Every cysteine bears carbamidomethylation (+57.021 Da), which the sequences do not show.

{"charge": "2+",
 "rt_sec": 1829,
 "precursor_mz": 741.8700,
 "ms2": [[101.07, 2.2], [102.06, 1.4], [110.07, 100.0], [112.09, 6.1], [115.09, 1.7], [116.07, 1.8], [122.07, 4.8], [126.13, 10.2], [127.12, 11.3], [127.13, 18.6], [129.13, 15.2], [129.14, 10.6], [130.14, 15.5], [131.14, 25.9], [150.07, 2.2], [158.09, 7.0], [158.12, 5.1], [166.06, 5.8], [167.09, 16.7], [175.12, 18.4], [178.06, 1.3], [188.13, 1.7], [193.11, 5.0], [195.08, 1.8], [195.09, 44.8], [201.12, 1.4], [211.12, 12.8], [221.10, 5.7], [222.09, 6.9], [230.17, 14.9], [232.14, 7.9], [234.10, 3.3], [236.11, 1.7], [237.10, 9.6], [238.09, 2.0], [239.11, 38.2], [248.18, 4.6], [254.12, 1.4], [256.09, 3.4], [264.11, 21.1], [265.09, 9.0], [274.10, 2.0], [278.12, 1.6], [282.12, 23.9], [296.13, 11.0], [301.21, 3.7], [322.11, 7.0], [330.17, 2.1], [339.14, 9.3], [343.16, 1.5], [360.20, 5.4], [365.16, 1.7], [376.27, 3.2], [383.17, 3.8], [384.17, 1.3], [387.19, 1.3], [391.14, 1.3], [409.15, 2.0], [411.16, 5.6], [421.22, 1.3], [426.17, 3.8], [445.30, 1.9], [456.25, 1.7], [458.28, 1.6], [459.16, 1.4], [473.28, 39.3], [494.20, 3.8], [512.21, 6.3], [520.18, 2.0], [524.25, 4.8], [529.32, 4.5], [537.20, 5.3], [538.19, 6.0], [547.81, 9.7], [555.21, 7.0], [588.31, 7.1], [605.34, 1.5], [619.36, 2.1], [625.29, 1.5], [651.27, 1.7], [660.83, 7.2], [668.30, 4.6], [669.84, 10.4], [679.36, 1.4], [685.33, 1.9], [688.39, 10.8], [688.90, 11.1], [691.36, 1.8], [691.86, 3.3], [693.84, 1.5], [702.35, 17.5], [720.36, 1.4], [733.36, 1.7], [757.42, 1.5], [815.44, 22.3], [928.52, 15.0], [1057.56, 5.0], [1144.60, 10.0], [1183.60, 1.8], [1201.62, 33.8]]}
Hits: {"(+43.01)-THGSEIINDLQGR": 0.99}
PTMs: carbamylation on the N-terminus
Calculated mass: 1481.7223 Da
Precursor error: +2.1 ppm
Explained intensity: 56%
Order taken from the database: none
Assignments:
- 175.12: y1
- 232.14: y2
- 360.20: y3
- 473.28: y4
- 588.31: y5
- 702.35: y6
- 815.44: y7
- 928.52: y8
- 1057.56: y9
- 1144.60: y10
- 1201.62: y11
- 669.84: y12++
- 282.12: b2
- 339.14: b3
- 426.17: b4
- 555.21: b5
- 668.30: b6
- 158.09: y1-NH3
- 685.33: y6-NH3
- 1183.60: y11-H2O
- 660.83: y12-H2O++
- 264.11: b2-H2O
- 537.20: b5-H2O
- 254.12: a2
- 733.36: p-NH3++
- 167.09: int. HG-CO
- 195.09: int. HG
- 256.09: int. GSE-H2O
- 274.10: int. GSE
- 330.17: int. SEI
- 343.16: int. IND
- 387.19: int. GSEI
- 411.16: int. HGSE
- 101.07: Imm-Q
- 102.06: Imm-E
- 110.07: Imm-H
- 112.09: Imm-R-NH3

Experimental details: Sample species: Homo sapiens. The sample: strain: U1810; material: lung cancer cell line cells; time: 32 h after transfection; method: TMT-10plex, HiRIEF, Q Exactive. The peptides result from digestion with trypsin. Ion dissociation was performed by HCD.